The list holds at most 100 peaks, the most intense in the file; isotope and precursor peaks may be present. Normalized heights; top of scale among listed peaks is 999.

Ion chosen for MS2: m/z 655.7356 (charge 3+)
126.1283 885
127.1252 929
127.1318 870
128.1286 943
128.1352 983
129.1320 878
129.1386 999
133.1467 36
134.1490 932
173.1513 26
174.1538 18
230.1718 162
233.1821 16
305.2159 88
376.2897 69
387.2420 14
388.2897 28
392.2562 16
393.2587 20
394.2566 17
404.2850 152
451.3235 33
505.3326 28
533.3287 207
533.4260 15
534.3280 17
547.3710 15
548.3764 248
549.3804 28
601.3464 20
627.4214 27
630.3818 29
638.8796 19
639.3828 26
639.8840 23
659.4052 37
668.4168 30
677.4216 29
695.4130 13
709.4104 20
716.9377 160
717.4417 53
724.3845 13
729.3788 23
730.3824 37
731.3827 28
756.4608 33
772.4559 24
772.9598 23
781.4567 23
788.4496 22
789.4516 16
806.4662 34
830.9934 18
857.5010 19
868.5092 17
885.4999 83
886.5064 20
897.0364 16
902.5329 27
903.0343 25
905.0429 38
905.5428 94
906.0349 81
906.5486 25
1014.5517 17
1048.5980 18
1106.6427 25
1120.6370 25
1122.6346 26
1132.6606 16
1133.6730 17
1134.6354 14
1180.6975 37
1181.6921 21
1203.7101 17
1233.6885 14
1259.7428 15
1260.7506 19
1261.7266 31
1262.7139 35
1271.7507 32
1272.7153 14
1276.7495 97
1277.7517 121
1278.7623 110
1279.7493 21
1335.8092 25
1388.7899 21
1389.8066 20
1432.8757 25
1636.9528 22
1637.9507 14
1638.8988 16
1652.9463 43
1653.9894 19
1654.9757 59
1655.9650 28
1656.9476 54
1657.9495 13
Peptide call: [TMTpro]-VEPPK[TMTpro]EEPK[TMTpro]
Assignment confidence: 0.99
Modifications: a TMTpro tag on the N-terminus, a TMTpro tag on K5 and a TMTpro tag on K9
Formula: C71[13C]21H152N14[15N]6O25
Intensity explained: 82%
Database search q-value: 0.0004
Source protein: Heat shock 70 kDa protein 4 (Hspa4, Q61316)
Position in protein: 791-799
Taxon: Mus musculus
Precursor neutral mass: 1964.185 Da
Fragment matches: reporter at 126.13; reporter at 127.13; reporter at 127.13; reporter at 128.13; reporter at 128.14; reporter at 129.13; reporter at 129.14; reporter at 133.15; reporter at 134.15; tag ion at 305.22; a1+ at 376.29; b1+ at 404.29; y1+ at 451.32; a2+ at 505.33; b2+ at 533.33; b2+ M+1 at 534.33; y2+ at 548.38; y2+ M+1 at 549.38; int PPK[TMTpro] at 627.42; b3+ at 630.38; y3-H2O+ at 659.41; y6++ at 668.42; y3+ at 677.42; b7++ at 709.41; y7++ at 716.94; y7++ M+1 at 717.44; int EPPK[TMTpro] at 756.46; y8-H2O++ at 772.46; y8-H2O++ M+1 at 772.96; y8++ at 781.46; y4-H2O+ at 788.45; y4-H2O+ M+1 at 789.45; y4+ at 806.47; int PPK[TMTpro]EE at 885.50; int PPK[TMTpro]EE M+1 at 886.51; b6-NH3+ at 1271.75; y6+ at 1335.81; y7+ at 1432.88

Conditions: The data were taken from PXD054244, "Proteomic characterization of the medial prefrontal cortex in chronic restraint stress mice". The sample analysed here came from Mus musculus. Recorded for this sample: material: medial prefrontal cortex. Proteolytic enzyme: trypsin. Instrument for these spectra: Orbitrap Fusion Lumos.